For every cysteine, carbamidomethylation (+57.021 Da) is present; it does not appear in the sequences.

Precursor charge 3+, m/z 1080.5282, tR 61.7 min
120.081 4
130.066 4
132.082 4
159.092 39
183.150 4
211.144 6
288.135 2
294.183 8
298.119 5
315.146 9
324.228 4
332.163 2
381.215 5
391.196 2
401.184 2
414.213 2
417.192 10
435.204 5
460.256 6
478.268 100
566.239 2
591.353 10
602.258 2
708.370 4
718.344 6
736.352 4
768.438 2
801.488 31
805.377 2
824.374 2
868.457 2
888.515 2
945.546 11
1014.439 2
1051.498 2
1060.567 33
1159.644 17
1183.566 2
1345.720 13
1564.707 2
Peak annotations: immonium F (120.081) | immonium W (159.092) | PL-CO internal (183.150) | PL internal (211.144) | TW internal (288.135) | y(2) (294.183) | WQ internal (315.146) | PLL internal (324.228) | PSF internal (332.163) | y(3) (381.215) | WVD internal (401.184) | QWV internal (414.213) | b(3)-H2O (417.192) | b(3) (435.204) | y(4)-H2O (460.256) | y(4) (478.268) | b(4) (566.239) | y(5) (591.353) | b(6)-H2O (718.344) | b(6) (736.352) | y(7) (801.488) | b(7)-H2O (805.377) | y(8) (888.515) | y(9) (945.546) | b(9) (1051.498) | y(10) (1060.567) | y(11) (1159.644) | y(12) (1345.720)
Putative IDs: {"FTWMGLSDLNQEGTWQWVDGSPLLPSFK": "confident, 99%"}
Calculated monoisotopic mass: 3238.5434 Da
Mass error: +6.0 ppm
Share of listed intensity explained: 91%
Precursor neutral mass: 3238.563 Da
Order not fixed by the main ion series: F1-W3, G5-L6, S7-L9, N10-Q16, P22-L23, F27-K28

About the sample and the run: The sample comes from Homo sapiens. The proteins were cleaved with trypsin. The method of fragmentation was HCD.